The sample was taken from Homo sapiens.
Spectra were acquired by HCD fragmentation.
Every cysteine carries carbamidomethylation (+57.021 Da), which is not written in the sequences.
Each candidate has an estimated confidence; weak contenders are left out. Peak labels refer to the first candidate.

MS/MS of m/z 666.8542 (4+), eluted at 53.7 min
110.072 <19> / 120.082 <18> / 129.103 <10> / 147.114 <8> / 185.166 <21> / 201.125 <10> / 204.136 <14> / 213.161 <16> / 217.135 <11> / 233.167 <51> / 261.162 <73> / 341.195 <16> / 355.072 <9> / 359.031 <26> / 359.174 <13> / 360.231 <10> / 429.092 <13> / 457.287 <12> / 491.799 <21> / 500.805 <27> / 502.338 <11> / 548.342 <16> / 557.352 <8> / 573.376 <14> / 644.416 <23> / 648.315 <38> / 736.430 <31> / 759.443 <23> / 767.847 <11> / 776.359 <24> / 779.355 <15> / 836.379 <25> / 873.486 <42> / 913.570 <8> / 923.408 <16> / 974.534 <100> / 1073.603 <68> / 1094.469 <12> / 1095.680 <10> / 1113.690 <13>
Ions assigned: 147.114: y(1) +K, 204.136: y(2) +G, 341.195: y(3) +H, 648.315: y(6) +GSY, 779.355: y(7) +M, 836.379: y(8) +G, 923.408: y(9) +S, 1094.469: y(11) +GN, 776.359: y(16)^2, 213.161: b(2) +VI, 913.570: b(8), 457.287: b(8)^2, 500.805: b(9)^2 +S, 1113.690: b(10) +L, 557.352: b(10)^2, 736.430: b(14)^2, 129.103: y(1)-18, 767.847: y(16)-17^2, 491.799: b(9)-18^2, 1095.680: b(10)-18, 548.342: b(10)-18^2, 185.166: a(2), 201.125: int SL, 359.174: int PFGG, 110.072: imm(H), 120.082: imm(F)
Call: VIVHITLHSLPFGGVGNSGMGSYHGK, 0.99
Formula: C120H186N34O33S
Theoretical neutral mass: 2663.3642 Da
Error: +8.8 ppm
Share of listed intensity explained: 48%
Backbone bonds with an ion: 13 of 25
From protein: Aldehyde dehydrogenase, dimeric NADP-preferring (ALDH3A1, P30838)
Organism: Homo sapiens
Order not shown by the fragments: V1-I2, V3-H8, P11-G14, G16-N17, G21-Y23